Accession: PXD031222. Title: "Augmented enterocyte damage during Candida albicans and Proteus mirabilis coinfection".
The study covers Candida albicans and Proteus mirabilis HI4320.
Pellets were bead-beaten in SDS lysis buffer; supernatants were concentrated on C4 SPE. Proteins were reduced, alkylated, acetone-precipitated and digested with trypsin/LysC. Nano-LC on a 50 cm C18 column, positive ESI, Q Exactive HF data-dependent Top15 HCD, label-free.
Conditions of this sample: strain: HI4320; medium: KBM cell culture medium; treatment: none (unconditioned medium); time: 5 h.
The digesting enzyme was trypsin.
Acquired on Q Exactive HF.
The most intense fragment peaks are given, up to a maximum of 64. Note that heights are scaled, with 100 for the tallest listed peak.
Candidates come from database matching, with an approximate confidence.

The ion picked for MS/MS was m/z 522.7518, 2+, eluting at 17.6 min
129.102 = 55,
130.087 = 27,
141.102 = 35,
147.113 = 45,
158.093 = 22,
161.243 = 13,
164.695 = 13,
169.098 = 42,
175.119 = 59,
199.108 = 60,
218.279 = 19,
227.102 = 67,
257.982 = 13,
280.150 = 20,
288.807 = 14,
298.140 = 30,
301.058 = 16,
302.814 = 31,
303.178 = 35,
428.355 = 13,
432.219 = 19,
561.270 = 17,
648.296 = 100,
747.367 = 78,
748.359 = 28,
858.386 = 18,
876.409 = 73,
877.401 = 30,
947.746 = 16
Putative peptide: APEVSEEQR, probability 99%
Formula: C42H69N13O18
Theoretical neutral mass: 1043.4884 Da
Error: +0.7 ppm
Cleavages seen: 7 of 8
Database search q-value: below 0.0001
Protein match: Dual-specificity RNA methyltransferase RlmN (rlmN, B4EZT6)
Taxon: Proteus mirabilis
Precursor neutral mass: 1043.489 Da
Residues the ladder does not order: A1-P2
Interpreted peaks: 175.119 [y1+] | 303.178 [y2+] | 432.219 [y3+] | 561.270 [y4+] | 648.296 [y5+] | 747.367 [y6+] | 876.409 [y7+] | 169.098 [b2+] | 298.140 [b3+] | 158.093 [y1-NH3+] | 141.102 [a2+] | 199.108 [int PE-CO] | 227.102 [int PE]